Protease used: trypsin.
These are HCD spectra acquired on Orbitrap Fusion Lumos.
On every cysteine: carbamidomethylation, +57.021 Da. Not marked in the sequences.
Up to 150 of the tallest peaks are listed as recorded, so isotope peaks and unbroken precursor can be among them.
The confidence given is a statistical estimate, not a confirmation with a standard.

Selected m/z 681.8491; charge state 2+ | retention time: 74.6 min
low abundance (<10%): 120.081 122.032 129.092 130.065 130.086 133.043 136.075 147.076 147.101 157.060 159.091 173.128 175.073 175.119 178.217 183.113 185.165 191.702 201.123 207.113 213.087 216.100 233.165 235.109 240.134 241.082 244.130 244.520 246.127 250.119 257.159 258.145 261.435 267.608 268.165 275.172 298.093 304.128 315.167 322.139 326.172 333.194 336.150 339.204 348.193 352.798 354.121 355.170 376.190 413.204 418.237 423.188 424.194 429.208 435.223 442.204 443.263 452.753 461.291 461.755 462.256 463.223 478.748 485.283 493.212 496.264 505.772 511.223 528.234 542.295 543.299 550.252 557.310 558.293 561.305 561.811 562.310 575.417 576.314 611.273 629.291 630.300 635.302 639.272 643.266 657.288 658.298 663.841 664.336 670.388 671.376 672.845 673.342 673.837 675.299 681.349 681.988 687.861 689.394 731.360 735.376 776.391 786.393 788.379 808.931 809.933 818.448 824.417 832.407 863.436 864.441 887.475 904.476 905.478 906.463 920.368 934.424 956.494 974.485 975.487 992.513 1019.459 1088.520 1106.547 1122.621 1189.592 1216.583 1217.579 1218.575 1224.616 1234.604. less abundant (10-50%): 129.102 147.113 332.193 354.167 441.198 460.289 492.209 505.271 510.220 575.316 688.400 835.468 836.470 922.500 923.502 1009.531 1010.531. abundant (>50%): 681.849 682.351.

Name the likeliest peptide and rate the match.
#1 [-17.0265]-QELSSFIDKGQK | 0.99

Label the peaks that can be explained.
Imm-F = 120.08; y1-H2O = 129.10; y1-NH3 = 130.09; internal SS-CO = 147.08; y1 = 147.11; internal SS-H2O = 157.06; internal LS-CO = 173.13; internal SS = 175.07; internal LS-H2O = 183.11; internal LS = 201.12; internal SF-CO = 207.11; a2 = 213.09; internal SF = 235.11; b2 = 241.08; internal DK = 244.13; y2-H2O = 257.16; y2-NH3 = 258.15; y2 = 275.17; internal SSF-H2O = 304.13; y3-NH3 = 315.17; internal SSF = 322.14; a3 = 326.17; y3 = 332.19; y3+i = 333.19; internal SFI = 348.19; b3 = 354.17; b3+i = 355.17; internal FID = 376.19; a4 = 413.20; y7²⁺ = 418.24; b4-H2O = 423.19; b4-H2O+i = 424.19; internal DKGQ = 429.21; internal LSSF = 435.22; b4 = 441.20; b4+i = 442.20; y4-NH3 = 443.26; y8-H2O²⁺ = 452.75; y4 = 460.29; y4+i = 461.29; y8²⁺ = 461.76; y8²⁺+i = 462.26; y9-H2O²⁺ = 496.26; y9²⁺ = 505.27; y9²⁺+i = 505.77; b5-H2O = 510.22; b5-H2O+i = 511.22; b5 = 528.23; y5-H2O = 557.31; y5-NH3 = 558.29; y10²⁺ = 561.81; y10²⁺+i = 562.31; y5 = 575.32; y5+i = 576.31; b6-H2O = 657.29; y6-H2O = 670.39; y6-NH3 = 671.38; p-H2O²⁺ = 672.85; p-NH3²⁺ = 673.34; b6 = 675.30; p²⁺ = 681.85; p²⁺+i = 682.35; y6 = 688.40; b7 = 788.38; y7-NH3 = 818.45; y7 = 835.47; y7+i = 836.47; y8-NH3 = 905.48; y8 = 922.50; y8+i = 923.50; y9-NH3 = 992.51; y9 = 1009.53; y9+i = 1010.53; b10 = 1088.52; y10 = 1122.62; b11 = 1216.58; b11+i = 1217.58; b11+2i = 1218.58

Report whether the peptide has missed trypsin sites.
1, after K9.

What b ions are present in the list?
b2, b3, b4, b5, b6, b7, b10 and b11.